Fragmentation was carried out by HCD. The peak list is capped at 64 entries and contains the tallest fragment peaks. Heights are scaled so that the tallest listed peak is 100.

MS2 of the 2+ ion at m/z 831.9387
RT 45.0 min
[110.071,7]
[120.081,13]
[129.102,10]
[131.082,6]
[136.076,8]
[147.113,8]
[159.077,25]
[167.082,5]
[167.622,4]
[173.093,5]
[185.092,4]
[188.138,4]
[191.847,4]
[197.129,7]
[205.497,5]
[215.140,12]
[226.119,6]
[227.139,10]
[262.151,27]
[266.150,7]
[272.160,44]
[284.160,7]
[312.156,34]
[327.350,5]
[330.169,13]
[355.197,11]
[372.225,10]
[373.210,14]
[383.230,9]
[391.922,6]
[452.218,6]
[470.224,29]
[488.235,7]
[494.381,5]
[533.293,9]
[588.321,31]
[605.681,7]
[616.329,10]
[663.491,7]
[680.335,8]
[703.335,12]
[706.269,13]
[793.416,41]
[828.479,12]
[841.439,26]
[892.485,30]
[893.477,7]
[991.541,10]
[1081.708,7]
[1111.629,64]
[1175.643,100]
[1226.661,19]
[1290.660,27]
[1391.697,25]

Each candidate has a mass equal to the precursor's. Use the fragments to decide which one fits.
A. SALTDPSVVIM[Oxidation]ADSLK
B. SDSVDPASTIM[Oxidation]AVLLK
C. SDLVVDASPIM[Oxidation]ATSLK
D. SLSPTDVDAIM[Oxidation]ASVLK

Choice A (SALTDPSVVIM[Oxidation]ADSLK).

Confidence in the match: 0.99
Peak assignments: y1-H2O 129.102, a2 131.082, y1 147.113, b2 159.077, internal-PS-H2O 167.082, internal-PS 185.092, internal-LT-H2O 197.129, internal-LT 215.140, internal-PSV-H2O 266.150, b3 272.160, internal-PSV 284.160, internal-LTD-H2O 312.156, internal-LTD 330.169, b4-H2O 355.197, b4 373.210, internal-PSVV 383.230, b5-H2O 470.224, b5 488.235, y5 533.293, y11++ 588.321, y6-CH4SO 616.329, y6 680.335, y7 793.416, y8-CH4SO 828.479, y8 892.485, y9 991.541, y11-CH4SO 1111.629, y11 1175.643, y12-CH4SO 1226.661, y12 1290.660, y13 1391.697